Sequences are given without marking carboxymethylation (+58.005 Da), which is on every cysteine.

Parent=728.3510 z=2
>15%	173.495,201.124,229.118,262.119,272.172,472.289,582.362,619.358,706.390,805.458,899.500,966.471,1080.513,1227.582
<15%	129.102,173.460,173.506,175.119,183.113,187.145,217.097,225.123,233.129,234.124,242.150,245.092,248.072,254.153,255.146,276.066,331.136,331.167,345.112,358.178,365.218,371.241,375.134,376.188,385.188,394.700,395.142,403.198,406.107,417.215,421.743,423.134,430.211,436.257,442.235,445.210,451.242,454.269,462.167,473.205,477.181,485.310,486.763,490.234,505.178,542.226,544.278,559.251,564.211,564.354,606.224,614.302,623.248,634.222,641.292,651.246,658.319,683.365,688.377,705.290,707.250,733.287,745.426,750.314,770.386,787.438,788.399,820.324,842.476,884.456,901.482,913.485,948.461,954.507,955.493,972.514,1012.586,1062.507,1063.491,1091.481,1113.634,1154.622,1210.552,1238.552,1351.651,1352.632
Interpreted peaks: 175.119: y1 +R, 272.172: y2 +P, 371.241: y3 +V, 472.289: y4 +T, 619.358: y5 +F, 706.390: y6 +S, 805.458: y7 +V, 966.471: y8 +C, 1080.513: y9 +N, 1227.582: y10 +F, 614.302: y10++, 229.118: b2 +DL, 376.188: b3 +F, 490.234: b4 +N, 651.246: b5 +C, 750.314: b6 +V, 255.146: y2-NH3, 688.377: y6-H2O, 948.461: y8-H2O, 1062.507: y9-H2O, 1063.491: y9-NH3, 1210.552: y10-NH3, 358.178: b3-H2O, 473.205: b4-NH3, 634.222: b5-NH3, 733.287: b6-NH3, 820.324: b7-NH3, 201.124: a2, 623.248: a5, 234.124: internal FN-CO, 248.072: internal NC-CO, 262.119: internal FN, 276.066: internal NC, 375.134: internal NCV, 423.134: internal FNC, 462.167: internal NCVS
Interpretation: DLFNCVSFTVPR, confident, 99%
Modifications: only the fixed ones
Formula: C65H98N16O20S
Precursor mass error: +0.7 ppm
Cleavages seen: 10 of 11
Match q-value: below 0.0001
Observed mass: 1454.687 Da
Residues the ladder does not order: D1-L2
Probable second peptide in the scan: LQFTPNSIAVTLGPYPPGLAK/3 at m/z 728.74, with 242.150: b2, 485.310: y5, 582.362: y6, 745.426: y7, 788.399: b7, 842.476: y8, 899.500: y9, 901.482: b8, 972.514: b9, 1012.586: y10, 1113.634: y11

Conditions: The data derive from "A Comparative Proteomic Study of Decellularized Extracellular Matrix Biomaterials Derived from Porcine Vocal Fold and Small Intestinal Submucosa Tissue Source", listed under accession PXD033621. Sample from Sus scrofa. The sample: material: vocal fold; treatment: native (not decellularized). Digest: trypsin. These spectra were measured on Orbitrap Fusion.